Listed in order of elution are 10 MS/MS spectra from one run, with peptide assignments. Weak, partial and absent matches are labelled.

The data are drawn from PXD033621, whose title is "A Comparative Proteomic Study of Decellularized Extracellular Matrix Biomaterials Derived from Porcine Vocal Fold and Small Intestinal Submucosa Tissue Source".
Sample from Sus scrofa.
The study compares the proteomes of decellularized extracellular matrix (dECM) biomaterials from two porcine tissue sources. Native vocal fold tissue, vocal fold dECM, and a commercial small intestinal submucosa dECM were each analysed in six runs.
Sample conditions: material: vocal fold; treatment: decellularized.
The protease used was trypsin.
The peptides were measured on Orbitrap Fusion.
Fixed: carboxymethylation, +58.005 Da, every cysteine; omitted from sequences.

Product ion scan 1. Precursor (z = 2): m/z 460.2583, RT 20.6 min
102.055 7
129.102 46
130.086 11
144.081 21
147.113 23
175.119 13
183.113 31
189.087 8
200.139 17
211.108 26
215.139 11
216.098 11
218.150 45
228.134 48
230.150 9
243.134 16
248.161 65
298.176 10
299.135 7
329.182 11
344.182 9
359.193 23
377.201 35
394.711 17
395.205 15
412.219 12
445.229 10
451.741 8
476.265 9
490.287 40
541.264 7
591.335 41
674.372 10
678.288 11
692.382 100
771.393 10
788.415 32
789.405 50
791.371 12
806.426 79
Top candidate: INTTLETK - confident
Calculated mass: 918.5022 Da | Mass error: -0.2 ppm | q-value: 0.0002
Explained peaks:
102.055  imm. E
129.102  y1-H2O
130.086  y1-NH3
147.113  y1
200.139  a2
211.108  b2-NH3
215.139  internal TL
216.098  internal NT
228.134  b2
230.150  y2-H2O
243.134  internal LE
248.161  y2
329.182  b3
344.182  internal TLE
359.193  y3-H2O
377.201  y3
394.711  y7-H2O^2+
395.205  y7-NH3^2+
412.219  b4-H2O
445.229  internal TTLE
451.741  p-NH3^2+
490.287  y4
591.335  y5
674.372  y6-H2O
692.382  y6
788.415  y7-H2O
789.405  y7-NH3
806.426  y7

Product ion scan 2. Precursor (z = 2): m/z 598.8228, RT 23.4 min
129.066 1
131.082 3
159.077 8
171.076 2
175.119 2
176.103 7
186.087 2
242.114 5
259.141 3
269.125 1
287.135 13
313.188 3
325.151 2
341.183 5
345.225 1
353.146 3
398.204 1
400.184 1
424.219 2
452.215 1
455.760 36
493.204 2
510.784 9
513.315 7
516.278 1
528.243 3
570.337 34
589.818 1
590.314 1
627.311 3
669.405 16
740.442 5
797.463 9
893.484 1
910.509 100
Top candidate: ASPGSGGGQPLLR - fairly confident
Calculated mass: 1195.6309 Da | Mass error: +0.1 ppm | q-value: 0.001
Explained peaks:
131.082  a2
159.077  b2
175.119  y1
400.184  b5
510.784  y11-H2O^2+
589.818  p-H2O^2+
590.314  p-NH3^2+
740.442  y7
797.463  y8

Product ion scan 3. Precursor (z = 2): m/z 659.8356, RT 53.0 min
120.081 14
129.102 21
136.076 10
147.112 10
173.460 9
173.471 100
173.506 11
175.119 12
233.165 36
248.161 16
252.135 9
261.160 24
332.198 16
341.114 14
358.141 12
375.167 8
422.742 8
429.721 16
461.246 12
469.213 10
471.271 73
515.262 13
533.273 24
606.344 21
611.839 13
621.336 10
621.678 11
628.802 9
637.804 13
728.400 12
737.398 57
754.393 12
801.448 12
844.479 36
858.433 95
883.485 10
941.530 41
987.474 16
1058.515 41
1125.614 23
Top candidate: FLAEPESAGELR - fairly confident
Calculated mass: 1317.6565 Da | Mass error: +0.1 ppm | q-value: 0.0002
Explained peaks:
120.081  imm. F
175.119  y1
233.165  a2
261.160  b2
332.198  b3
429.721  y8^2+
461.246  b4
858.433  y8
987.474  y9
1058.515  y10

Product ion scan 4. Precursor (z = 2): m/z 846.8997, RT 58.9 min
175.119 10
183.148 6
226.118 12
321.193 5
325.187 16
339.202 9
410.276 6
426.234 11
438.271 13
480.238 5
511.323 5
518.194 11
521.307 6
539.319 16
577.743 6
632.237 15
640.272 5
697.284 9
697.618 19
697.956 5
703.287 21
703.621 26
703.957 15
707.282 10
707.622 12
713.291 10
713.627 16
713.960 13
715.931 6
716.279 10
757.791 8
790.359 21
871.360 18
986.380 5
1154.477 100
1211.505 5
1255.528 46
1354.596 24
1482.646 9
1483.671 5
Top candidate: LPQVTPADSGEYVCR - confident
Calculated mass: 1691.7825 Da | Mass error: +1.4 ppm | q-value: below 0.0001
Explained peaks:
175.119  y1
183.148  a2
226.118  internal PQ
321.193  b3-H2O
325.187  internal PQV
339.202  b3
410.276  a4
426.234  internal PQVT
438.271  b4
511.323  a5
521.307  b5-H2O
539.319  b5
577.743  y10^2+
790.359  y14^2+
871.360  y7
986.380  y8
1154.477  y10
1255.528  y11
1354.596  y12
1482.646  y13

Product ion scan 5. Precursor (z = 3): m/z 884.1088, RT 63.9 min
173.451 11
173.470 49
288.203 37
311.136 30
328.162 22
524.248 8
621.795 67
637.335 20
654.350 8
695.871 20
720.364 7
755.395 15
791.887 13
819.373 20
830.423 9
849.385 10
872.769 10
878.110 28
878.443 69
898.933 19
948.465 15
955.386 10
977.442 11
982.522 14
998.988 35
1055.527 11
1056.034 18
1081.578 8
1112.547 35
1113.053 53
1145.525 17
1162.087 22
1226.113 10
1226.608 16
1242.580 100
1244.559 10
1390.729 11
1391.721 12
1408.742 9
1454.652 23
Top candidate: QAQVNLTVVDKPDPPAGTPCASDIR - confident
Calculated mass: 2649.3068 Da | Mass error: -0.9 ppm | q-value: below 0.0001
Explained peaks:
288.203  y2
311.136  b3-NH3
328.162  b3
524.248  b5-NH3
621.795  y12^2+
637.335  b6-NH3
654.350  b6
695.871  b13-H2O^2+
755.395  b7
791.887  y15^2+
819.373  y7
849.385  y16^2+
878.110  p-H2O^3+
878.443  p-NH3^3+
898.933  y17^2+
948.465  y18^2+
977.442  y9
998.988  y19^2+
1055.527  y20^2+
1056.034  y20^2+ 13C
1112.547  y21^2+
1113.053  y21^2+ 13C
1145.525  y11
1162.087  y22^2+
1226.113  y23^2+
1226.608  y23^2+ 13C
1242.580  y12
1390.729  b13-H2O
1391.721  b13-NH3
1408.742  b13
1454.652  y14

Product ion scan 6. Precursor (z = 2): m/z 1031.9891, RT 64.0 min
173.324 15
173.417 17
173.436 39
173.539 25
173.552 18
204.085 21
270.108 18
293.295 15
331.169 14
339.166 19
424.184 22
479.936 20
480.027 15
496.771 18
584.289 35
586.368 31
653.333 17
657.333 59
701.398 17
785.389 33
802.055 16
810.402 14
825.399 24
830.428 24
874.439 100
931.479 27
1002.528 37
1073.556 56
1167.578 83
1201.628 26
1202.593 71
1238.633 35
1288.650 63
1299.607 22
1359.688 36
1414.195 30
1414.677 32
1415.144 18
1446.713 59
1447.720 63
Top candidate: AVEGCVSASQAATEDGQLLR - confident
Calculated mass: 2061.9637 Da | Mass error: -0.0 ppm | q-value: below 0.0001
Explained peaks:
339.166  b4-H2O
586.368  y5
701.398  y6
830.428  y7
931.479  y8
1002.528  y9
1073.556  y10
1201.628  y11
1288.650  y12
1359.688  y13
1446.713  y14
1447.720  y14 13C

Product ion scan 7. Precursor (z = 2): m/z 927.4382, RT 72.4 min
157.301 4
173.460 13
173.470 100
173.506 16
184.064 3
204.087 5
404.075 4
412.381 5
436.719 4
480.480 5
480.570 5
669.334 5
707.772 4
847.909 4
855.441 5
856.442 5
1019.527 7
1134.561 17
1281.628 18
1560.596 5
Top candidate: GQNSWFDSTQVDTVAAK - tentative
Explained peaks:
1019.527  y10
1134.561  y11
1281.628  y12

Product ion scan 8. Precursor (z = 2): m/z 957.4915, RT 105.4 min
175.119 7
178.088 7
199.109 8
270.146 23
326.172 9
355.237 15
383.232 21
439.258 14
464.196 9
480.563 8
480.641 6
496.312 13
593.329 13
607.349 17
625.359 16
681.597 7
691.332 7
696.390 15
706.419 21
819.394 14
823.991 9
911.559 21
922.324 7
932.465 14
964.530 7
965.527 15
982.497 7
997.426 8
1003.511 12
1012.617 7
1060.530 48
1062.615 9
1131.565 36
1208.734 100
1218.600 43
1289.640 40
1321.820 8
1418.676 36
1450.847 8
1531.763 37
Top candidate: TPAILEASAGAIQNLCAGR - confident
Calculated mass: 1912.9677 Da | Mass error: +0.4 ppm | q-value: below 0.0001
Explained peaks:
175.119  y1
199.109  b2
270.146  b3
355.237  a4
383.232  b4
464.196  y4
496.312  b5
607.349  b6-H2O
625.359  b6
691.332  y6
696.390  b7
819.394  y7
932.465  y8
964.530  b11-H2O
1003.511  y9
1060.530  y10
1131.565  y11
1218.600  y12
1289.640  y13
1418.676  y14
1531.763  y15

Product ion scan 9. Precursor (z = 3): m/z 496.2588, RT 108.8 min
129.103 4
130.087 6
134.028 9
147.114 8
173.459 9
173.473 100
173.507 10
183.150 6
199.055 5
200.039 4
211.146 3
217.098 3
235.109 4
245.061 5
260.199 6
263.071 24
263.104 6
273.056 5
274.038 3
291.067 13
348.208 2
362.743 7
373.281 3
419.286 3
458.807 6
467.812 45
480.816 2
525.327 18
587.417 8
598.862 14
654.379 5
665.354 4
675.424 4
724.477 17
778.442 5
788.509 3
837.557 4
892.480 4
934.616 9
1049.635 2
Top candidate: CEFDPLHTLLLK - confident
Calculated mass: 1485.7538 Da | Mass error: +0.6 ppm | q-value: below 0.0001
Explained peaks:
129.103  y1-H2O
130.087  y1-NH3
134.028  a1
147.114  y1
183.150  internal PL-CO
211.146  internal PL
235.109  internal FD-CO
260.199  y2
263.071  a2
263.104  internal FD
273.056  b2-H2O
291.067  b2
348.208  internal PLH
362.743  y6^2+
373.281  y3
419.286  y7^2+
458.807  y8-H2O^2+
467.812  y8^2+
525.327  y9^2+
587.417  y5
598.862  y10^2+
654.379  y11-H2O^2+
675.424  internal PLHTLL
724.477  y6
837.557  y7
934.616  y8
1049.635  y9

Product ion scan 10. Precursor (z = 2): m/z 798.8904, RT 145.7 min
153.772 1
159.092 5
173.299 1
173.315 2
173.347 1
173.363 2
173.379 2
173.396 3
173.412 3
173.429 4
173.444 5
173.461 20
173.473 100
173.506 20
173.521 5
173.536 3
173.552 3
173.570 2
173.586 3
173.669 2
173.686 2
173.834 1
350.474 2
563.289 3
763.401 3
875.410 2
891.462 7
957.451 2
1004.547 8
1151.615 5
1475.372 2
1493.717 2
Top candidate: DGSWFIQSLCAALK - fairly confident
Calculated mass: 1595.7654 Da | Mass error: +0.5 ppm | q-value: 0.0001
Explained peaks:
159.092  imm. W
563.289  y5
763.401  y7
891.462  y8
1004.547  y9
1151.615  y10